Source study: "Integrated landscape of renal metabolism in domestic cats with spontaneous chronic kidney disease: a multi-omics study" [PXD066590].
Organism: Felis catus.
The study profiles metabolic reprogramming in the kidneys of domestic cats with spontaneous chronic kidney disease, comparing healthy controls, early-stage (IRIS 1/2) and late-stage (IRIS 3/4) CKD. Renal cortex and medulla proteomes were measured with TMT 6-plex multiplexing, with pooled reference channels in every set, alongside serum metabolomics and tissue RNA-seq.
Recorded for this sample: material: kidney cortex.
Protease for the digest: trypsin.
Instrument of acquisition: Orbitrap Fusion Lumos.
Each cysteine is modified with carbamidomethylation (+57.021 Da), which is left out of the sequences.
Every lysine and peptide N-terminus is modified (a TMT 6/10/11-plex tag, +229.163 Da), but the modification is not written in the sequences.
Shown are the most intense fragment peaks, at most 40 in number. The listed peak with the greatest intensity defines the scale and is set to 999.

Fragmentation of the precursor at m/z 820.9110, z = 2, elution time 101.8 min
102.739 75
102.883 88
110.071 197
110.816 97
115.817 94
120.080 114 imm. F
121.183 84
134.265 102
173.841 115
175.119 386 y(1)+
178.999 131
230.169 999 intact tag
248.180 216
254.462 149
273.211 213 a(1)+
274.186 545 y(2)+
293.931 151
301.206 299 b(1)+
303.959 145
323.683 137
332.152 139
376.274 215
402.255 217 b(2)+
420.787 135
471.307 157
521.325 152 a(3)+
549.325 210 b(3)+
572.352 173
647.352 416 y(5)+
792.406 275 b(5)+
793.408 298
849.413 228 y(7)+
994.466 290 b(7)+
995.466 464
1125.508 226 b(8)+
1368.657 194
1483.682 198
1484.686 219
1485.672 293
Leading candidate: ATFQDSDMLEVR
How sure: 0.99
PTMs: only the fixed ones
Chemical formula: C67[13C]4H114N17[15N]O24S
Calculated monoisotopic mass: 1639.8079 Da
Mass error: -0.3 ppm
Share of listed intensity explained: 52%
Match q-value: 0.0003